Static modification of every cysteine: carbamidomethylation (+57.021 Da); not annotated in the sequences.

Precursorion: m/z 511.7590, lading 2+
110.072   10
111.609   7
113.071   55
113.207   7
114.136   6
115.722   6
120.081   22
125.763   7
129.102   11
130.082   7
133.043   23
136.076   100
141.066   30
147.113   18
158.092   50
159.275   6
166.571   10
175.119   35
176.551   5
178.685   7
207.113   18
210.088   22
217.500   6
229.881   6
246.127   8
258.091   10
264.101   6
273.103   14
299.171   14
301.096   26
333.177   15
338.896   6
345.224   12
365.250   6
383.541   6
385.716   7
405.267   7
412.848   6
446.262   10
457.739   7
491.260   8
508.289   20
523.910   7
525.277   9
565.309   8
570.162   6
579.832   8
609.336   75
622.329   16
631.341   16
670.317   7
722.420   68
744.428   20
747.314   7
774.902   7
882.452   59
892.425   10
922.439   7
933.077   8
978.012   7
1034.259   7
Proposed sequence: (carb)-PCITYGLR [high]
PTMs: carbamylation on the N-terminus | Monoisotopic mass: 1021.5015 Da | Precursor mass error: +1.9 ppm | From protein: Cytosolic non-specific dipeptidase (CNDP2, Q96KP4) | Protein positions: 204-211 | Taxon: Homo sapiens
Fragment annotation:
* 113.071 = a1
* 133.043 = immonium C(cam)
* 136.076 = immonium Y
* 141.066 = b1
* 158.092 = y1-NH3
* 175.119 = y1
* 273.103 = a2
* 301.096 = b2
* 345.224 = y3
* 491.260 = y4-NH3
* 508.289 = y4
* 609.336 = y5
* 722.420 = y6
* 882.452 = y7

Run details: The sample is from Homo sapiens. Recorded for this sample: clinical group: histologically normal; time: adult; material: kidney; extract: basic reversed-phase peptide fractionation; method: basic reversed-phase fractionation, LTQ Orbitrap Velos; fraction: 11. Proteolysis: trypsin. MS2 fragmentation method: HCD.